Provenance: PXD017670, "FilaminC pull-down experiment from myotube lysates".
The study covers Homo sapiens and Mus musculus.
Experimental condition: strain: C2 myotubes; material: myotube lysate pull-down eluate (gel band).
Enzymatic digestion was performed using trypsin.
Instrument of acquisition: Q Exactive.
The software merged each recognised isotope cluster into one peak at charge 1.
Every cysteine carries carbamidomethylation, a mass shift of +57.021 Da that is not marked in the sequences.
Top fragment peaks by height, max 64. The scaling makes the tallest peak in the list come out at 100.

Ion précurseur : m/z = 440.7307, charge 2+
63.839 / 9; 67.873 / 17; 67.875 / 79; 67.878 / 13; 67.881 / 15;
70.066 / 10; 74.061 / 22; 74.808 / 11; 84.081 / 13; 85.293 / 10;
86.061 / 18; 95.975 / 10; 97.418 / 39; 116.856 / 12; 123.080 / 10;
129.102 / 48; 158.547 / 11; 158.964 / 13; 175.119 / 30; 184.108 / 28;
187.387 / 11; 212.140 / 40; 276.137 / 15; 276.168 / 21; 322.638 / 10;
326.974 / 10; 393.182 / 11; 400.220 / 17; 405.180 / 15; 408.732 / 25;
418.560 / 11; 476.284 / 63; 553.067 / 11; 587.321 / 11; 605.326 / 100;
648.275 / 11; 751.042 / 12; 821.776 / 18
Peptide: M(+15.99)KESITR [90%]
Elemental formula: C35H65N11O13S; Monoisotopic mass: 879.4484 Da; Bond coverage: 4 of 6; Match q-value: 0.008; Order taken from the database: M1-K2, S4-I5
Explained peaks: 175.119 y_1, 276.168 y_2, 476.284 y_4, 605.326 y_5, 276.137 b_2, 405.180 b_3, 587.321 y_5-H2O, 212.140 b_2-CH4SO, 408.732 precursor-CH4SO++, 74.061 imm. T, 84.081 imm. K-NH3